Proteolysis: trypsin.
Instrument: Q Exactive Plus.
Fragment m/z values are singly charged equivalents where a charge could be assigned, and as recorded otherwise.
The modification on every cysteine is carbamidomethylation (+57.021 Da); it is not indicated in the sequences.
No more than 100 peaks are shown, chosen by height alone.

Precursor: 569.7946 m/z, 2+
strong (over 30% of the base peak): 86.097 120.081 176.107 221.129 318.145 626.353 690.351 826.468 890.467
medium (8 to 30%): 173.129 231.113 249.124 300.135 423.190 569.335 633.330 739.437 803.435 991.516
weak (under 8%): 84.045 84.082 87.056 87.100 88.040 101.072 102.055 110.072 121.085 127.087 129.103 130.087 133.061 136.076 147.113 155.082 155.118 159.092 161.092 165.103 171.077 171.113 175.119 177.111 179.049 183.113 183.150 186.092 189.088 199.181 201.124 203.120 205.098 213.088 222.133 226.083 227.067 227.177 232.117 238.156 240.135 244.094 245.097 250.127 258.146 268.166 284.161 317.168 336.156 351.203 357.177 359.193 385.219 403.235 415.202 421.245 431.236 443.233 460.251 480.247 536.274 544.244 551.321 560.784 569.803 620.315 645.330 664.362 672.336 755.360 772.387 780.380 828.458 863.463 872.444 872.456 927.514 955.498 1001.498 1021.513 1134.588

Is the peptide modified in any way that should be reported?
Yes. On the peptide: oxidation on M8.

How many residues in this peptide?
10 residues in total.

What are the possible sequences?
FTSIGPLM(ox)EK [99%]

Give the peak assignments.
y6 at 690.35 | imm F at 120.08 | a2 at 221.13 | y8 at 890.47 | y6-CH4SO at 626.35 | b3-H2O at 318.15 | y8-CH4SO at 826.47 | imm L/I at 86.10 | b2 at 249.12 | y5 at 633.33 | int(SI-CO) at 173.13 | b2-H2O at 231.11 | y7 at 803.44 | y3 at 423.19 | y7-CH4SO at 739.44 | y9 at 991.52 | y3-CH4SO at 359.19 | y1 at 147.11 | a2 M+1 at 222.13 | imm E-H2O at 84.05 | imm F M+1 at 121.09 | b3 at 336.16 | int(SI) at 201.12 | y1-H2O at 129.10 | y8-H2O at 872.46 | y6-H2O at 672.34 | imm K-NH3 at 84.08 | y2-H2O at 258.15 | y9-CH4SO at 927.51 | y4 at 536.27 | b2 M+1 at 250.13 | imm E at 102.06 | int(GPLM(ox)) at 415.20 | int(TS) at 189.09 | int(IGP) at 268.17 | b2-H2O M+1 at 232.12 | y5(2+) at 317.17 | int(TS-H2O) at 171.08 | int(GP-CO) at 127.09 | y1-NH3 at 130.09 | int(TS-CO) at 161.09 | int(GP) at 155.08 | precursor-H2O(2+) at 560.78 | imm L/I M+1 at 87.10 | int(IG) at 171.11 | int(SI-H2O) at 183.11